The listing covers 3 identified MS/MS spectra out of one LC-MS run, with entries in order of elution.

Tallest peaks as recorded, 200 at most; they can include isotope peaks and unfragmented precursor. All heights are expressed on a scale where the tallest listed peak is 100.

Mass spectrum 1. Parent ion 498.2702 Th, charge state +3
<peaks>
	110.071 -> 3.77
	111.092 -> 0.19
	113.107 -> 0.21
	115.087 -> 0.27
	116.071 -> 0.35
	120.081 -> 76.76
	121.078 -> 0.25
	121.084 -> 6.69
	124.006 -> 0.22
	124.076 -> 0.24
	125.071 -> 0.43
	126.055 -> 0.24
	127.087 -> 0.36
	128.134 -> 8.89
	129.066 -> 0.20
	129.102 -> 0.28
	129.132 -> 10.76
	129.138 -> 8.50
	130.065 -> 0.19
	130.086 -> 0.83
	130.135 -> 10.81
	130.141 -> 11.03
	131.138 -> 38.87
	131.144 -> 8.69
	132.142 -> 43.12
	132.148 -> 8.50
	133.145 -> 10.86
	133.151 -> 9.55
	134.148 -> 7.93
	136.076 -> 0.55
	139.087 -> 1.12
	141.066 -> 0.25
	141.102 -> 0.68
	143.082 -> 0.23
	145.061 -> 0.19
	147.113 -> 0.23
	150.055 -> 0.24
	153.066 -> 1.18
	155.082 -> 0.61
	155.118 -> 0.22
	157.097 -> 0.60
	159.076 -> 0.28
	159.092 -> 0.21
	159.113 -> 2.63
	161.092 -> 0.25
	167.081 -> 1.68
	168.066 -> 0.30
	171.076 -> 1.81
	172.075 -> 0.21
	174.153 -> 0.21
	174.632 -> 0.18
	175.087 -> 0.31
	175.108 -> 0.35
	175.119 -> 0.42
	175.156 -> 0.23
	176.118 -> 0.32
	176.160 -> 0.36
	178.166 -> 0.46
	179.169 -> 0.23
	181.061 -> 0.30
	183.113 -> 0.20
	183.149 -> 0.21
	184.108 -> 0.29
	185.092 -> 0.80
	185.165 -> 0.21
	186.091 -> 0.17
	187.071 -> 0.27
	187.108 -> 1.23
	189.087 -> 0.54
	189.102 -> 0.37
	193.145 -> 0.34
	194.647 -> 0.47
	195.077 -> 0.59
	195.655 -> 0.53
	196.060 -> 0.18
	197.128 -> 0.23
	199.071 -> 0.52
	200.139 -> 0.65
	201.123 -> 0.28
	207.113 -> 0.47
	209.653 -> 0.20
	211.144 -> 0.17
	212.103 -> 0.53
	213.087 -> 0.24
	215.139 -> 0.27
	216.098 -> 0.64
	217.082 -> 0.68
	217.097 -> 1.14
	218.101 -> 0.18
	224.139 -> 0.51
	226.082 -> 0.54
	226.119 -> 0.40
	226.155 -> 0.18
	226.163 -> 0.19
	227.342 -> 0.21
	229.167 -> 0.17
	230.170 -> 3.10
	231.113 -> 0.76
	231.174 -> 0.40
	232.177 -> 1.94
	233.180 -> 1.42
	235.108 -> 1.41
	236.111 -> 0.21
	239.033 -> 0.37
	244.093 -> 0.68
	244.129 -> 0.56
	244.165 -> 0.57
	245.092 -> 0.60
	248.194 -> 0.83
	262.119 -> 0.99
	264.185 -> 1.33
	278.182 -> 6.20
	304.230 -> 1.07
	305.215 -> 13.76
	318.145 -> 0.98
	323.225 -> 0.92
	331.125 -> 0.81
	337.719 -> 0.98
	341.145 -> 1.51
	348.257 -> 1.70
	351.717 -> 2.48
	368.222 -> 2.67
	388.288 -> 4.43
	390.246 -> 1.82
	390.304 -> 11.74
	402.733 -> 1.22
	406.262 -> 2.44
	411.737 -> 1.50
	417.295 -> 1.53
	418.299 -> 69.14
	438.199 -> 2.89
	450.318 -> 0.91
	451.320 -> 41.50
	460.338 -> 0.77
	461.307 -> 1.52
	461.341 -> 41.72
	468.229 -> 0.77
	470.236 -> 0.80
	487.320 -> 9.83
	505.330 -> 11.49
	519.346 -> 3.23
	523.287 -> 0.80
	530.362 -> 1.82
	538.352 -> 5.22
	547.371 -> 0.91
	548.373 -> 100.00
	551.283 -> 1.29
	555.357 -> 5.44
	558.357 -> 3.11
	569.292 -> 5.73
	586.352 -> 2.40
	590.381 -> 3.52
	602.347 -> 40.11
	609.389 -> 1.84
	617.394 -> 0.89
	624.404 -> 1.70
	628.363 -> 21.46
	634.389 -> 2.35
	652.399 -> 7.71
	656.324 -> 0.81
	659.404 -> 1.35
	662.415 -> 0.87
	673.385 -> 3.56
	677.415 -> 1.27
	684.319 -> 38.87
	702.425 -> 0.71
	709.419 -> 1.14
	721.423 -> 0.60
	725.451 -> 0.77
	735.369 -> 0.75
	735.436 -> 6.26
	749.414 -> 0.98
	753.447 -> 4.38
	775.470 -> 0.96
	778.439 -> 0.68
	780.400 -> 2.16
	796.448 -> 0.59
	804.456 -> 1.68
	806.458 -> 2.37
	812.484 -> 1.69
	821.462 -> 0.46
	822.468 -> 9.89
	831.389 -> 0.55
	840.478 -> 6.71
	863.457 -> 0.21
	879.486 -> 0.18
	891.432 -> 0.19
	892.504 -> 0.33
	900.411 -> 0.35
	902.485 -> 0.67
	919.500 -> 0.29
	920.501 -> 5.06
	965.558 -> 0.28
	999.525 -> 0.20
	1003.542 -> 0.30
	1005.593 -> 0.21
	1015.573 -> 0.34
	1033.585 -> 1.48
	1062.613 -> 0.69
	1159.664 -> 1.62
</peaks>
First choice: (tmtpro)-LC(triox)DFNPK(tmtpro)
How sure: good, 90%
Other candidates: none found
PTMs: a TMTpro tag on the N-terminus, trioxidation on C2 and a TMTpro tag on K7
Chemical formula: C53[13C]14H107N11[15N]4O20S
Calculated mass: 1491.7889 Da
Bond coverage: 6 of 6
Residues the ladder does not order: none
Fragment ions: 120.081 -> F immonium | 121.084 -> F immonium M+1 | 128.134 -> reporter | 129.132 -> reporter | 129.138 -> reporter | 130.135 -> reporter | 130.141 -> reporter | 131.138 -> reporter | 131.144 -> reporter | 132.142 -> reporter | 132.148 -> reporter | 133.145 -> reporter | 133.151 -> reporter | 134.148 -> reporter | 184.108 -> int. NP-CO | 212.103 -> int. NP | 226.163 -> y1++ | 262.119 -> int. FN | 305.215 -> whole tag | 390.304 -> a1+ | 418.299 -> b1+ | 451.320 -> y1+ | 530.362 -> y2-H2O+ | 548.373 -> y2+ | 551.283 -> b2-H2O+ | 569.292 -> b2+ | 656.324 -> a3+ | 662.415 -> y3+ | 684.319 -> b3+ | 831.389 -> b4+

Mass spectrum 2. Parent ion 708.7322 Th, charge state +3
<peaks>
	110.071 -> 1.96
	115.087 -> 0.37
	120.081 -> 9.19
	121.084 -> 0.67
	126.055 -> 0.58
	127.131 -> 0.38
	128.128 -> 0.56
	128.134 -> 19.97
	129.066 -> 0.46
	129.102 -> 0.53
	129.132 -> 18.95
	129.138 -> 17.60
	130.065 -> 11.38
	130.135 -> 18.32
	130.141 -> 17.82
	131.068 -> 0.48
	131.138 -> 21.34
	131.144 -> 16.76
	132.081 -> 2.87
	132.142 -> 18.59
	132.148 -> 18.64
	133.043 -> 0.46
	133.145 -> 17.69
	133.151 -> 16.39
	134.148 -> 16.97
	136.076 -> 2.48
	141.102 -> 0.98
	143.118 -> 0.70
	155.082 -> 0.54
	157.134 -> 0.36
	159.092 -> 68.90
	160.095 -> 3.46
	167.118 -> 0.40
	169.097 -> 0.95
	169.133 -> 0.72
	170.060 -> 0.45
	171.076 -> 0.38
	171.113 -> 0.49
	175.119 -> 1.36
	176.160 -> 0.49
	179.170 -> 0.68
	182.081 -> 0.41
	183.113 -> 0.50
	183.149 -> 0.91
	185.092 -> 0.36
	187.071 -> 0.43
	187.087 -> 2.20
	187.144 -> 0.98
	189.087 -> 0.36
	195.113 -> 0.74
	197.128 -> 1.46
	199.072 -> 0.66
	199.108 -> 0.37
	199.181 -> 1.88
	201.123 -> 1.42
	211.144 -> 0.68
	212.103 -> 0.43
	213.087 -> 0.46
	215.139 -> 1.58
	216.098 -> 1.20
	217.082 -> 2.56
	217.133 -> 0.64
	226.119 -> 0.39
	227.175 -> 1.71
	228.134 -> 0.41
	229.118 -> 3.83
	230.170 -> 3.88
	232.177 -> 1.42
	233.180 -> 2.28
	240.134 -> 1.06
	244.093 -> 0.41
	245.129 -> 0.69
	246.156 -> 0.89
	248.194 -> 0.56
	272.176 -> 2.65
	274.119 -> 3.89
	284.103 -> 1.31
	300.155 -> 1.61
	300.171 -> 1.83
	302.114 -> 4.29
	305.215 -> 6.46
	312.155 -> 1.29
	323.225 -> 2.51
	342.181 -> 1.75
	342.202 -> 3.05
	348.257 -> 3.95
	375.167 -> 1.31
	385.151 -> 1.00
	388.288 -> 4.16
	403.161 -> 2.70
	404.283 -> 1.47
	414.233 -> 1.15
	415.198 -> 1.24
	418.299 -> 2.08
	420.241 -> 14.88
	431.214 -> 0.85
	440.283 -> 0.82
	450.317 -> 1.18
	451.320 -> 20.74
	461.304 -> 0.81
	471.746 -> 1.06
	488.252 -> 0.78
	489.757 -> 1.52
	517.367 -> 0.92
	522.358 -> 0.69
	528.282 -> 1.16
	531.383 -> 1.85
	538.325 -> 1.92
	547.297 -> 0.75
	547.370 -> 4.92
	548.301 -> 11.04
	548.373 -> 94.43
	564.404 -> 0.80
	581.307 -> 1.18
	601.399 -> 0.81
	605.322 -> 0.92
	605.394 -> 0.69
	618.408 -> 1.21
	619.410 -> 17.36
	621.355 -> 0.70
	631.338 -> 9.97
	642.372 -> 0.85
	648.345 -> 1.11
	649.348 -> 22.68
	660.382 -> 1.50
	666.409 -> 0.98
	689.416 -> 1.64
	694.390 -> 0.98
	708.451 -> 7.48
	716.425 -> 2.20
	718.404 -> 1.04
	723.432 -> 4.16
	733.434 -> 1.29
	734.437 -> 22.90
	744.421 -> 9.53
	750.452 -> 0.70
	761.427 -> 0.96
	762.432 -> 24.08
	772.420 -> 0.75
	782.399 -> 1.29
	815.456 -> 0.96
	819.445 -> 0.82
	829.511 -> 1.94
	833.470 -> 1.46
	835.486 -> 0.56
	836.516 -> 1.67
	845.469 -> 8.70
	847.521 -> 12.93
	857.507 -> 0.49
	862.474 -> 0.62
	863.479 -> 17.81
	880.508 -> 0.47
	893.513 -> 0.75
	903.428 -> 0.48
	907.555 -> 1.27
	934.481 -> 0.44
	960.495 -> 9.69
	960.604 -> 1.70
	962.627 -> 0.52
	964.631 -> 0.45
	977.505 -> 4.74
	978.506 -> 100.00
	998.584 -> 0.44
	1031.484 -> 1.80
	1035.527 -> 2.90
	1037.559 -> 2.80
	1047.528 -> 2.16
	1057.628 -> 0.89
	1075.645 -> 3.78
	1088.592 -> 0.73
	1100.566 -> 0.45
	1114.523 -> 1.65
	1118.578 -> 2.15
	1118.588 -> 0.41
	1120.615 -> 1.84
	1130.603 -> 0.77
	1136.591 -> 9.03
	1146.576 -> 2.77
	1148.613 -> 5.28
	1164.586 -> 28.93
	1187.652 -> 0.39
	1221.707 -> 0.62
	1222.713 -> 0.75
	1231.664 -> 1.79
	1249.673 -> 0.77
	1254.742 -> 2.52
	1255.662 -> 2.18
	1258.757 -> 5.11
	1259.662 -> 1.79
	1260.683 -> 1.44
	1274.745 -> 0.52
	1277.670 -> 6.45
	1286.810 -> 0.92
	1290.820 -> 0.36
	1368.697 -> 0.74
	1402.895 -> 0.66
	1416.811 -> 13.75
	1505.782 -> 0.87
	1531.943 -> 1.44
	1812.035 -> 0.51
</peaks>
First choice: (tmtpro)-N(deam)QTLTDWLLDAPK(tmtpro)
How sure: firm, 99%
Other candidates: none found
PTMs: a TMTpro tag on the N-terminus, deamidation on N1 and a TMTpro tag on K13
Chemical formula: C84[13C]14H156N18[15N]4O29
Calculated mass: 2123.1760 Da
Bond coverage: 12 of 12
Residues the ladder does not order: none
Fragment ions: 127.131 -> reporter | 128.128 -> reporter | 128.134 -> reporter | 129.132 -> reporter | 129.138 -> reporter | 130.135 -> reporter | 130.141 -> reporter | 131.138 -> reporter | 131.144 -> reporter | 132.142 -> reporter | 132.148 -> reporter | 133.145 -> reporter | 133.151 -> reporter | 134.148 -> reporter | 141.102 -> int. AP-CO | 159.092 -> W immonium | 160.095 -> W immonium M+1 | 169.097 -> int. AP | 187.071 -> int. DA | 187.144 -> int. TL-CO | 189.087 -> int. TD-CO | 197.128 -> int. TL-H2O | 199.072 -> int. TD-H2O | 199.181 -> int. LL-CO | 201.123 -> int. LD-CO | 215.139 -> int. TL | 217.082 -> int. TD | 227.175 -> int. LL | 229.118 -> int. LD | 272.176 -> int. WL-CO | 274.119 -> int. DW-CO | 300.155 -> int. LDA | 300.171 -> int. WL | 302.114 -> int. DW | 305.215 -> whole tag | 342.202 -> int. LLD | 385.151 -> int. TDW-H2O | 403.161 -> int. TDW | 415.198 -> int. DWL | 420.241 -> b1+ | 431.214 -> int. TLTD | 451.320 -> y1+ | 528.282 -> int. DWLL | 548.301 -> b2+ | 548.373 -> y2+ | 601.399 -> y3-H2O+ | 619.410 -> y3+ | 621.355 -> a3+ | 631.338 -> b3-H2O+ | 649.348 -> b3+ | 716.425 -> y4-H2O+ | 734.437 -> y4+ | 744.421 -> b4-H2O+ | 762.432 -> b4+ | 829.511 -> y5-H2O+ | 835.486 -> a5+ | 845.469 -> b5-H2O+ | 847.521 -> y5+ | 863.479 -> b5+ | 960.495 -> b6-H2O+ | 960.604 -> y6+ | 978.506 -> b6+ | 1136.591 -> a7+ | 1146.576 -> b7-H2O+ | 1164.586 -> b7+ | 1249.673 -> a8+ | 1259.662 -> b8-H2O+ | 1277.670 -> b8+ | 1505.782 -> b10+

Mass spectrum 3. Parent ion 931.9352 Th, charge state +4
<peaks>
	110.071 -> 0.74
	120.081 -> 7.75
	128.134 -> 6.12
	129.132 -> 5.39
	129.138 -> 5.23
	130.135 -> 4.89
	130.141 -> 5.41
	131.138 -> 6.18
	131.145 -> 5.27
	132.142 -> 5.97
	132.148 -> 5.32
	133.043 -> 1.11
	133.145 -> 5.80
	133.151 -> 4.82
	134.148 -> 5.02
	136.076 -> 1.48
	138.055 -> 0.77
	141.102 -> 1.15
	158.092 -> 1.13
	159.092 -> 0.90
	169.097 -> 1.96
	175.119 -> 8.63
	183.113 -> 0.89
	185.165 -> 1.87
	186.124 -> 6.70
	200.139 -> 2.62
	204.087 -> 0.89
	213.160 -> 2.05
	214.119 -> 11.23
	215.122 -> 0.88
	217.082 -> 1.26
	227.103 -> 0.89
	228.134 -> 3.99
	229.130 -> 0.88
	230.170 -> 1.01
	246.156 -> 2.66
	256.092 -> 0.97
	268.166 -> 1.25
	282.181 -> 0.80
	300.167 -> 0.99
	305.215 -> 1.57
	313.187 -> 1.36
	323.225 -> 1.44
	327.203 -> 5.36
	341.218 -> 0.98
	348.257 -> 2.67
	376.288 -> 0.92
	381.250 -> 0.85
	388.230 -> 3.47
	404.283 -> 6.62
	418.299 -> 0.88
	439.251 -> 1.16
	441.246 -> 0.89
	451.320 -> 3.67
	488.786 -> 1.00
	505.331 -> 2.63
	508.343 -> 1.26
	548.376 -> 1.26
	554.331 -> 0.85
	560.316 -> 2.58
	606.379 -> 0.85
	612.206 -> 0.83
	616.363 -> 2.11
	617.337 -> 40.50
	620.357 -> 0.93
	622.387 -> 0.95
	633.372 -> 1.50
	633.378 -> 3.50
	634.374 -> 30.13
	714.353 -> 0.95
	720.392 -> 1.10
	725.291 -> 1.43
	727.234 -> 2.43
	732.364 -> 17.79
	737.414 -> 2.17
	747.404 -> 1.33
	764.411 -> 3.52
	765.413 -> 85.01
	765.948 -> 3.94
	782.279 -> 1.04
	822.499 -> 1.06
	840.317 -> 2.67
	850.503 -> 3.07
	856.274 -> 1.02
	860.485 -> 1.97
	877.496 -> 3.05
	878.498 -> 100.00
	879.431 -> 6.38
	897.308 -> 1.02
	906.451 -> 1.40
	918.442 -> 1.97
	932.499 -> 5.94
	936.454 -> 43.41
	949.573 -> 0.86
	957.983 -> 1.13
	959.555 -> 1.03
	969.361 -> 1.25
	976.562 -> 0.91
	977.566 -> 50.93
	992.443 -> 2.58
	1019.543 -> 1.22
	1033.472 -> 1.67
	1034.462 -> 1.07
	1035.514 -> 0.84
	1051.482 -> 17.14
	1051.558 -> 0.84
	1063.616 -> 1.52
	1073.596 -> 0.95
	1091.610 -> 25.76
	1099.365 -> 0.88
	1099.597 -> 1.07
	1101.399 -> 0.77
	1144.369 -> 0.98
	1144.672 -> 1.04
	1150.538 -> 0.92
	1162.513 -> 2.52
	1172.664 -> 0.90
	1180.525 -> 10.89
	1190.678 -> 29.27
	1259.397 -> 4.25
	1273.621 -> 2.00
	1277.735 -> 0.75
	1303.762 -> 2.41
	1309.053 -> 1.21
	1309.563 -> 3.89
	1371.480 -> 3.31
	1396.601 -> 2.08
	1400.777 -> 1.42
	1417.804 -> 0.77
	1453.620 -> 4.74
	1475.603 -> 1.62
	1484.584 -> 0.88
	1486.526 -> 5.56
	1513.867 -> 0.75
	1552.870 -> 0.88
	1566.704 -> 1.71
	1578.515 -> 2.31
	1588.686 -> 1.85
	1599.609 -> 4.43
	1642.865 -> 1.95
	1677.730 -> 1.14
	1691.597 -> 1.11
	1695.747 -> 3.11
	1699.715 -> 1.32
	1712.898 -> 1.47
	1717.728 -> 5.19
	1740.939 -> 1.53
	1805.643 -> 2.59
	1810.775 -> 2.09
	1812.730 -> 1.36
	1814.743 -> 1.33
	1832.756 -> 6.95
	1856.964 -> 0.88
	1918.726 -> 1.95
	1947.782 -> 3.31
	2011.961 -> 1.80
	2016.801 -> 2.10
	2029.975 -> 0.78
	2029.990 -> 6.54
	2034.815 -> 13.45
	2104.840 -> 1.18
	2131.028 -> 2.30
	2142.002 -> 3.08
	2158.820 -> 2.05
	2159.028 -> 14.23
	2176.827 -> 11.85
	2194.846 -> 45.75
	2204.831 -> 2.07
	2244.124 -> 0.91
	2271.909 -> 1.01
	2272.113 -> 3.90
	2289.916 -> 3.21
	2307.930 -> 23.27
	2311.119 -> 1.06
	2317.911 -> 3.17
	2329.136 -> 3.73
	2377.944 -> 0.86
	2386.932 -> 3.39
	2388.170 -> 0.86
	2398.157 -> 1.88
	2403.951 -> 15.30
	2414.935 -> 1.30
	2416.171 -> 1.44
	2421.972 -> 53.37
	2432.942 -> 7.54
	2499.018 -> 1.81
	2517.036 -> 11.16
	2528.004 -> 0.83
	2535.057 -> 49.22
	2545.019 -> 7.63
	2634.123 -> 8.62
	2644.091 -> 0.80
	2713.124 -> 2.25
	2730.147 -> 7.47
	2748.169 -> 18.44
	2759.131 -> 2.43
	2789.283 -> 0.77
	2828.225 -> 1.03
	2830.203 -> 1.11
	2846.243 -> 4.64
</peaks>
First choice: (tmtpro)-VTEMLVNVLNIC(cam)SDDELGSEEDGFDGATAAAR with a sodium ion in place of a proton (+21.982 Da); the site is not settled
How sure: good, 90%
Other candidates: none found
Fragment ions: 120.081 -> F immonium | 128.134 -> reporter | 129.132 -> reporter | 129.138 -> reporter | 130.135 -> reporter | 130.141 -> reporter | 131.138 -> reporter | 131.145 -> reporter | 132.142 -> reporter | 132.148 -> reporter | 133.043 -> C(cam) immonium | 133.145 -> reporter | 133.151 -> reporter | 134.148 -> reporter | 158.092 -> y1-NH3+ | 175.119 -> y1+ | 185.165 -> int. LV-CO | 186.124 -> int. VN-CO | 200.139 -> int. LN-CO | 213.160 -> int. LV | 214.119 -> int. VN | 215.122 -> int. VN M+1 | 217.082 -> int. SE | 228.134 -> int. LN | 229.130 -> y2-NH3+ | 246.156 -> y2+ | 300.167 -> y3-NH3+ | 305.215 -> whole tag | 313.187 -> int. VNV | 327.203 -> int. LVN | 341.218 -> int. LNI | 376.288 -> a1+ | 388.230 -> y4+ | 404.283 -> b1+ | 441.246 -> int. NVLN | 505.331 -> b2+ | 560.316 -> y6+ | 606.379 -> a3+ | 616.363 -> b3-H2O+ | 617.337 -> y7+ | 634.374 -> b3+ | 714.353 -> y8-H2O+ | 732.364 -> y8+ | 747.404 -> b4-H2O+ | 765.413 -> b4+ | 850.503 -> a5+ | 860.485 -> b5-H2O+ | 878.498 -> b5+ | 879.431 -> y9+ | 918.442 -> y10-H2O+ | 936.454 -> y10+ | 949.573 -> a6+ | 959.555 -> b6-H2O+ | 977.566 -> b6+ | 1033.472 -> y11-H2O+ | 1034.462 -> y11-NH3+ | 1051.482 -> y11+ | 1063.616 -> a7+ | 1073.596 -> b7-H2O+ | 1091.610 -> b7+ | 1162.513 -> y12-H2O+ | 1172.664 -> b8-H2O+ | 1180.525 -> y12+ | 1190.678 -> b8+ | 1303.762 -> b9+ | 1309.053 -> y25-NH3++ | 1309.563 -> y13+ | 1396.601 -> y14+ | 1400.777 -> b10-NH3+ | 1417.804 -> b10+ | 1453.620 -> y15+ | 1513.867 -> b11-NH3+ | 1566.704 -> y16+ | 1677.730 -> y17-H2O+ | 1695.747 -> y17+ | 1810.775 -> y18+ | 1947.782 -> y19+ | 2011.961 -> b15-H2O+ | 2016.801 -> y20-H2O+ | 2029.990 -> b15+ | 2034.815 -> y20+ | 2131.028 -> a16+ | 2142.002 -> b16-NH3+ | 2159.028 -> b16+ | 2176.827 -> y21-H2O+ | 2194.846 -> y21+ | 2244.124 -> a17+ | 2272.113 -> b17+ | 2289.916 -> y22-H2O+ | 2307.930 -> y22+ | 2311.119 -> b18-H2O+ | 2329.136 -> b18+ | 2388.170 -> a19+ | 2398.157 -> b19-H2O+ | 2403.951 -> y23-H2O+ | 2416.171 -> b19+ | 2421.972 -> y23+ | 2517.036 -> y24-H2O+ | 2535.057 -> y24+ | 2634.123 -> y25+ | 2730.147 -> y26-H2O+ | 2748.169 -> y26+ | 2789.283 -> b22+ | 2830.203 -> y27-NH3+

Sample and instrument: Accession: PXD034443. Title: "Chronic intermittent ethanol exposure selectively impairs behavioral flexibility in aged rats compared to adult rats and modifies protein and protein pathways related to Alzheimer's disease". This one is from Rattus norvegicus. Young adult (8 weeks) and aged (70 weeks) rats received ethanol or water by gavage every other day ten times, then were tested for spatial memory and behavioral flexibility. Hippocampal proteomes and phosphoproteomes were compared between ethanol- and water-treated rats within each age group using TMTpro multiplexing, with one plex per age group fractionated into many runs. Sample details: material: hippocampus; time: aged (70 weeks old at start); tmt mix: ethanol gavage and water gavage rats; fraction: 3. The protease here was trypsin. Instrument for these spectra: Q Exactive HF.